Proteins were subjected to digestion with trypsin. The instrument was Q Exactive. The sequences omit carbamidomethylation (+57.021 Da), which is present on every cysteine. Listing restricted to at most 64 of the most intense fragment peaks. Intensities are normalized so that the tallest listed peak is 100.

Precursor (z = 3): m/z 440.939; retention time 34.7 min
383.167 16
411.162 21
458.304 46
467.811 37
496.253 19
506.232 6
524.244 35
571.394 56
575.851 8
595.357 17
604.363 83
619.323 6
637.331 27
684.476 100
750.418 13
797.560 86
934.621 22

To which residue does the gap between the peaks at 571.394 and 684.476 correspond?
Subtraction gives 113.082, which matches the residue mass of leucine or isoleucine (L/I) (113.084).

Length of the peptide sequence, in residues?
Number of residues: 12.

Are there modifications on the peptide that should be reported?
No modifications to list.

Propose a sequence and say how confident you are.
#1 IGSEHLLLGLLR - 0.99

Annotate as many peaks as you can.
y4 458.304; y5 571.394; y6 684.476; y7 797.560; y8 934.621; y8 2+ 467.811; y10 2+ 575.851; y11 2+ 604.363; b5 524.244; b6 637.331; b7 750.418; y11-H2O 2+ 595.357; b5-H2O 506.232; b6-H2O 619.323; a5 496.253; int(GSEH) 411.162

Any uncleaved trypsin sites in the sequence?
No missed sites.

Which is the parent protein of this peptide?
Chaperone protein ClpC1, chloroplastic (CLPC1, Q9FI56), residues 196 to 207 (shared; other genes: 5).

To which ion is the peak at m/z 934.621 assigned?
m/z 934.621 is y8: the last 8 residues (HLLLGLLR), charge 1+.